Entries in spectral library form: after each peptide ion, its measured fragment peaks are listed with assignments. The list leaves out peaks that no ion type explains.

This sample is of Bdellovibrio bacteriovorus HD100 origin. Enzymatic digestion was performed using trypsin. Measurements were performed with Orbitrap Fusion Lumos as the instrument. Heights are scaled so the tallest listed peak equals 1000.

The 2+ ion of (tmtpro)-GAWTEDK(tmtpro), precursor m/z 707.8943
305.214 (297) (intact tag)
362.236 (410) (b1)
405.277 (238) (a2)
433.272 (642) (b2)
451.319 (1000) (y1)
566.346 (463) (y2)
591.357 (233) (a3)
619.352 (532) (b3)
677.378 (81) (y3-H2O)
692.405 (60) (a4)
695.390 (372) (y3)
698.889 (129) (p-H2O 2+)
702.388 (47) (b4-H2O)
720.399 (326) (b4)
796.436 (537) (y4)
821.449 (62) (a5)
849.441 (410) (b5)
964.468 (895) (b6)
1053.551 (168) (y6)
Estimated confidence: 0.99

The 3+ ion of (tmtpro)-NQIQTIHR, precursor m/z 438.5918
110.071 (73) (imm. H)
175.118 (270) (y1)
295.150 (148) (y2-NH3)
305.214 (113) (intact tag)
312.177 (170) (y2)
318.682 (69) (y5-H2O 2+)
319.173 (62) (y5-NH3 2+)
391.262 (39) (a1)
408.235 (28) (y3-NH3)
419.257 (665) (b1)
425.261 (161) (y3)
519.320 (205) (a2)
526.308 (493) (y4)
530.289 (129) (b2-NH3)
547.315 (1000) (b2)
632.405 (57) (a3)
636.356 (140) (y5-H2O)
637.340 (298) (y5-NH3)
654.366 (722) (y5)
660.398 (118) (b3)
767.448 (71) (y6)
Estimated confidence: 0.99

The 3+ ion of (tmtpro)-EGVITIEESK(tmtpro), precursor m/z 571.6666
187.144 (116) (IT-CO internal)
197.128 (73) (IT-H2O internal)
215.139 (107) (IT internal)
241.082 (44) (EE-H2O internal)
243.133 (51) (IE internal)
259.092 (40) (EE internal)
269.679 (83) (y2 2+)
305.214 (71) (intact tag)
434.256 (81) (b1)
451.319 (397) (y1)
491.278 (261) (b2)
538.351 (557) (y2)
562.351 (180) (a3)
590.346 (1000) (b3)
649.384 (73) (y3-H2O)
667.394 (356) (y3)
675.435 (45) (a4)
703.430 (518) (b4)
776.482 (29) (a5)
778.423 (107) (y4-H2O)
786.467 (530) (b5-H2O)
796.436 (288) (y4)
804.477 (477) (b5)
899.550 (35) (b6-H2O)
909.520 (55) (y5)
917.563 (31) (b6)
Estimated confidence: 0.99

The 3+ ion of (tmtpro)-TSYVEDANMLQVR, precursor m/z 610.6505
136.076 (212) (imm. Y)
175.119 (115) (y1)
227.066 (38) (ED-H2O internal)
229.118 (31) (VE internal)
242.150 (26) (LQ internal)
245.077 (52) (ED internal)
274.187 (75) (y2)
301.115 (31) (DAN internal)
344.145 (60) (VED internal)
385.218 (40) (y3-NH3)
402.246 (195) (y3)
406.261 (133) (b1)
465.300 (33) (a2)
475.283 (168) (b2-H2O)
493.294 (450) (b2)
515.329 (308) (y4)
628.362 (255) (a3)
638.346 (138) (b3-H2O)
646.369 (201) (y5)
656.357 (1000) (b3)
727.428 (51) (a4)
743.387 (60) (y6-NH3)
755.426 (349) (b4)
760.412 (264) (y6)
814.423 (37) (y7-NH3)
831.449 (183) (y7)
884.467 (70) (b5)
929.451 (59) (y8-NH3)
946.478 (193) (y8)
999.492 (93) (b6)
1058.493 (71) (y9-NH3)
1070.535 (26) (b7)
1075.520 (150) (y9)
Estimated confidence: 0.99

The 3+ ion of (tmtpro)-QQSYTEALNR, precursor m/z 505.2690
136.076 (706) (imm. Y)
231.097 (95) (TE internal)
272.135 (147) (y2-NH3)
289.162 (101) (y2)
302.134 (100) (TEA internal)
305.214 (345) (intact tag)
402.245 (208) (y3)
405.279 (115) (a1)
433.273 (1000) (b1)
473.282 (663) (y4)
561.332 (526) (b2)
584.314 (103) (y5-H2O)
602.325 (570) (y5)
620.370 (130) (a3)
630.352 (366) (b3-H2O)
648.363 (467) (b3)
703.373 (1000) (y6)
866.436 (303) (y7)
953.467 (119) (y8)
Estimated confidence: 0.99

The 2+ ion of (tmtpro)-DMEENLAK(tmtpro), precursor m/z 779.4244
305.213 (317) (intact tag)
420.241 (792) (b1)
451.319 (912) (y1)
522.357 (653) (y2)
523.287 (74) (a2)
551.282 (225) (b2)
635.441 (356) (y3)
652.330 (114) (a3)
680.322 (482) (b3)
749.481 (367) (y4)
770.423 (177) (p-H2O 2+)
770.911 (149) (p-NH3 2+)
781.371 (113) (a4)
809.365 (514) (b4)
878.525 (249) (y5)
895.416 (128) (a5)
923.408 (1000) (b5)
1007.566 (169) (y6)
1008.493 (236) (a6)
1036.493 (896) (b6)
1107.527 (667) (b7)
1138.607 (334) (y7)
Estimated confidence: 0.99